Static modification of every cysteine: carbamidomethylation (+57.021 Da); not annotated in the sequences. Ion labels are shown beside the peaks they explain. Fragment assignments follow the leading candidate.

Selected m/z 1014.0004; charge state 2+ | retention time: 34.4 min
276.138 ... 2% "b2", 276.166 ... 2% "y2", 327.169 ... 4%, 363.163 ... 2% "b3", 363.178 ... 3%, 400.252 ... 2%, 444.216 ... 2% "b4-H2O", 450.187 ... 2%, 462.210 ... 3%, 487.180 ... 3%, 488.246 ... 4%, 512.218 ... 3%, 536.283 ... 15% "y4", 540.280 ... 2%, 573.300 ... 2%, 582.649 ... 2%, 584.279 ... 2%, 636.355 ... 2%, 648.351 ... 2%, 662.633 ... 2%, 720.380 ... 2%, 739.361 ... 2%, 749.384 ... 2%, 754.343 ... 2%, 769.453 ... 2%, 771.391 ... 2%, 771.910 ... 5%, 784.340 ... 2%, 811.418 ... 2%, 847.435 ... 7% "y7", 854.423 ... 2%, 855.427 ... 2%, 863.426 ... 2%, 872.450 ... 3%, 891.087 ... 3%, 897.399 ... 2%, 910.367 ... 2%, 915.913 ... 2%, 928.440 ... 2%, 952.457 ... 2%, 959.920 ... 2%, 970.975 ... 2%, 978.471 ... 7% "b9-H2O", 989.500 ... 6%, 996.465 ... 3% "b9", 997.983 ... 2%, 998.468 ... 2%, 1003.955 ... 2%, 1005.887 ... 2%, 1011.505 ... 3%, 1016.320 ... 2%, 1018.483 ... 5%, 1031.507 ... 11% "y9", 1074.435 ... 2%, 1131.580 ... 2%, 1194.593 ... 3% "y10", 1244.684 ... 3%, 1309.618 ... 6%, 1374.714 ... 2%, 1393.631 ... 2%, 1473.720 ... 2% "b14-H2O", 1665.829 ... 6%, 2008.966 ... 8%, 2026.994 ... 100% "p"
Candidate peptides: {"FQSVGTVNYPSPDVPYTR": "80%"}
Observed mass: 2025.986 Da

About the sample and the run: The sample derives from Caulobacter vibrioides NA1000. Conditions of this sample: strain: NA1000; medium: PYE. The peptides come from proteins digested with trypsin. Instrument for these spectra: timsTOF Pro.